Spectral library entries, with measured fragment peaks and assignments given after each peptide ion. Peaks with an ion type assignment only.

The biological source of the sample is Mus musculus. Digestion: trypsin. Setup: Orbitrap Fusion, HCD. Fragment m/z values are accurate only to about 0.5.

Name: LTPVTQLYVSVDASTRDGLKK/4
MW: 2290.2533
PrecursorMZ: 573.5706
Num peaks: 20
129.11 26 y1-H2O
136.10 65 Y immonium
147.11 21 y1
187.15 49 a2
215.12 33 b2
426.31 18 y12 3+
445.40 10 y4
459.50 24 y13 3+
488.37 18 y9 2+
545.89 29 y10 2+
638.96 100 y12 2+
688.58 84 y13 2+
769.93 44 y14 2+
826.48 15 y15 2+
890.64 7 y16 2+
941.10 33 y17 2+
990.62 7 y18 2+
1090.54 7 y10
1102.50 4 b10
1276.60 5 y12
Certainty: high, 99%

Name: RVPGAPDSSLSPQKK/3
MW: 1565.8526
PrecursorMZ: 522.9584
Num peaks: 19
129.02 59 a1 or y1-H2O
147.01 32 y1
428.74 43 y8-H2O 2+
481.16 100 b5
500.28 40 y4
516.91 41 parent-H2O 3+
543.80 29 y10 2+
587.25 41 y5
693.30 23 b7
700.42 19 y6
787.46 23 y7
849.36 22 b9-H2O
867.38 19 b9
874.40 10 y8
980.36 4 b10
989.49 11 y9
990.37 4 y9 isotope
1068.50 5 y10-H2O
1311.54 1 y13
Certainty: high, 99%